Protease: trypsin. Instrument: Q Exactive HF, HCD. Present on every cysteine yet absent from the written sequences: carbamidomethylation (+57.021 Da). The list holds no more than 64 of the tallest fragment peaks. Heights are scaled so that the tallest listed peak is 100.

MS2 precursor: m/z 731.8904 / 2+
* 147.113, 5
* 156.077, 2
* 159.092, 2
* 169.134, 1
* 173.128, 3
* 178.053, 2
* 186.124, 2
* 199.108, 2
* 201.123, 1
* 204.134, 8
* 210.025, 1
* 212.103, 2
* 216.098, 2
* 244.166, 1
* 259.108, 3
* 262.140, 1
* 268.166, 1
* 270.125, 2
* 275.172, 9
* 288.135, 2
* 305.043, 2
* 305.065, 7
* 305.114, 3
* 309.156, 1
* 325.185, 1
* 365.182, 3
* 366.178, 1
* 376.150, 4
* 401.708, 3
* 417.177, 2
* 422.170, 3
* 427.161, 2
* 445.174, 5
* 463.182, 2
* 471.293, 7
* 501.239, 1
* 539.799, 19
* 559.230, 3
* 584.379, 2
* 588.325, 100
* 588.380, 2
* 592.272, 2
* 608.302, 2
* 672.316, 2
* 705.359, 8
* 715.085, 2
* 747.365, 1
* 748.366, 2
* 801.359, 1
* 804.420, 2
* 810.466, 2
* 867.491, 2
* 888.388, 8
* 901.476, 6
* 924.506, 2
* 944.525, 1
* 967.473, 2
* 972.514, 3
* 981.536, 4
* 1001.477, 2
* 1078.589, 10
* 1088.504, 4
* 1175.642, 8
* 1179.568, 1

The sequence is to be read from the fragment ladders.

Given a precursor m/z of 731.8904 and a charge of 2+, the neutral mass equals 1461.766 Da.

The y-ion series, read from the C-terminus, with a start of 19.018 (water plus a proton):
y1 147.113: +128.095 = K
y2 204.134: +57.021 = G
y3 275.172: +71.038 = A
y5 471.293: +196.121 = a gap, perhaps P + V
y6 584.379: +113.086 = L/I
y8 810.466: +226.087 = a gap, perhaps E + P
y9 867.491: +57.025 = G
y? 981.536: +114.045 = perhaps N, or G + G
y? 1078.589: +97.053 = P
y? 1175.642: +97.053 = P
Mass difference, last y ion to MH+: 287.13 = a gap, perhaps M + R, or T + W

Reading, N- to C-terminus: <287.13>PP<114.045>G<226.087>L<196.121>AGK (unresolved stretches are given as masses). Any L could be I.

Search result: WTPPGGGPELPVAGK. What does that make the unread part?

WT weighs 287.127, for the gap of 287.13.
GG weighs 114.043, for the gap of 114.045.
PE weighs 226.095, for the gap of 226.087.
PV weighs 196.121, for the gap of 196.121.
Total: 1461.762 Da calculated, 1461.766 Da from the precursor.

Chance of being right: 99%
Matched peaks: y1 147.113 | y2 204.134 | y3 275.172 | y5 471.293 | y6 584.379 | y8 810.466 | y9 867.491 | y11 981.536 | y12 1078.589 | y12++ 539.799 | y13 1175.642 | y13++ 588.325 | b2 288.135 | y2-H2O 186.124 | b2-H2O 270.125 | internal TP 199.108 | internal PGG 212.103 | internal PVA 268.166 | internal PPGG 309.156 | internal PVAG 325.185 | internal PPGGG 366.178 | imm. W 159.092